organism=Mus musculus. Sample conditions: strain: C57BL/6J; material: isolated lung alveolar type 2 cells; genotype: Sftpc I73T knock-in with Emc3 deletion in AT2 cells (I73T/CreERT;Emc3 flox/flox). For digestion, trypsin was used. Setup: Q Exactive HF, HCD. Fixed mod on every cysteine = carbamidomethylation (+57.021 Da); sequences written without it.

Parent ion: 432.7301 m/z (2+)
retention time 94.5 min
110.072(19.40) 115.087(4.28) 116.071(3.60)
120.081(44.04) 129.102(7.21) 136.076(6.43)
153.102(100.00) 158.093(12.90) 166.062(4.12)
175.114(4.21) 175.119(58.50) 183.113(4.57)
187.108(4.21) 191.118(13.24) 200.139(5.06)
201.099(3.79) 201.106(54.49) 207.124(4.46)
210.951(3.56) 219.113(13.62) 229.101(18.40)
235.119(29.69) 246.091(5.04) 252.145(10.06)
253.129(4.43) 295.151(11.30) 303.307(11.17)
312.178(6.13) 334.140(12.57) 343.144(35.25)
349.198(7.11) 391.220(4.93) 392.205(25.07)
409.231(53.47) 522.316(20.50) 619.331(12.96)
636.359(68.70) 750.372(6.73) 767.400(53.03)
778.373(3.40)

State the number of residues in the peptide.
The peptide is 7 residues long.

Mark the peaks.
* 175.119 = y1 +R
* 312.178 = y2 +H
* 409.231 = y3 +P
* 522.316 = y4 +L
* 636.359 = y5 +N
* 767.400 = y6 +M
* 229.101 = b2 +PM
* 343.144 = b3 +N
* 158.093 = y1-17
* 295.151 = y2-17
* 391.220 = y3-18
* 392.205 = y3-17
* 619.331 = y5-17
* 750.372 = y6-17
* 201.106 = a2
* 207.124 = int. PH-28
* 235.119 = int. PH
* 246.091 = int. MN
* 110.072 = immonium H

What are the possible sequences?
PMNLPHR (very strong)

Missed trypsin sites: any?
Missed cleavages: none.

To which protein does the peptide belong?
Cytochrome P450 2F2 (Cyp2f2, P33267), residues 364 to 370.